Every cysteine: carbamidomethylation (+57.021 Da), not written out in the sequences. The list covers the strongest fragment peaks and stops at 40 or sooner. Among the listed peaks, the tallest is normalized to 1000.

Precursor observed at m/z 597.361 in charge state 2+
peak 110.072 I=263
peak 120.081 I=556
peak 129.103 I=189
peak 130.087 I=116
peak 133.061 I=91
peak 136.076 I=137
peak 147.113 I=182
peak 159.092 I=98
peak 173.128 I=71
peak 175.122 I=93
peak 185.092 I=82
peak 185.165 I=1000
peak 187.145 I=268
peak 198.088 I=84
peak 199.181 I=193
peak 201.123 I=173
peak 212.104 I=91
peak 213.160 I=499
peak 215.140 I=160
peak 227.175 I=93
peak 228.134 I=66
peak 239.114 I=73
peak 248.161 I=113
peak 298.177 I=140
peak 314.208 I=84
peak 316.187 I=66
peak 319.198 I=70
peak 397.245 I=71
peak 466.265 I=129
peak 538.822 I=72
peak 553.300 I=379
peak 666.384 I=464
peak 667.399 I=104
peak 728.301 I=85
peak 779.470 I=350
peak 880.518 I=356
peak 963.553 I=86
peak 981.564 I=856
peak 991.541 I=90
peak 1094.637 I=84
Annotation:
120.081 immonium F
129.103 y1-H2O
130.087 y1-NH3
147.113 y1
173.128 int IS-CO
185.165 a2
187.145 int LT-CO
199.181 int LI-CO
201.123 int IS
213.160 b2
215.140 int LT
227.175 int LI
248.161 y2
298.177 int LTT-H2O
314.208 b3
316.187 int LTT
319.198 y3
397.245 b4-H2O
466.265 y4
538.822 y10-H2O^2+
553.300 y5
666.384 y6
779.470 y7
880.518 y8
963.553 y9-H2O
981.564 y9
First choice: VLTTLISFATK [0.99]
Modified residues: none
Chemical formula: C56H96N12O16
Calculated monoisotopic mass: 1192.7067 Da
Share of listed intensity explained: 82%
Backbone bonds with an ion: 9 of 10
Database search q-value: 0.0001
Protein match: Protein C19orf12 homolog (si:ch211-260e23.7, A0A0R4IF73)
Location: 121-131
Neutral mass: 1192.707 Da
Order not fixed by the main ion series: V1-L2

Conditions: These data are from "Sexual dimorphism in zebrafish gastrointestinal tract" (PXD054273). Species of origin: Danio rerio. Sample conditions: material: gastrointestinal tract. Enzyme used for proteolysis: trypsin. Acquisition: HCD on Q Exactive HF.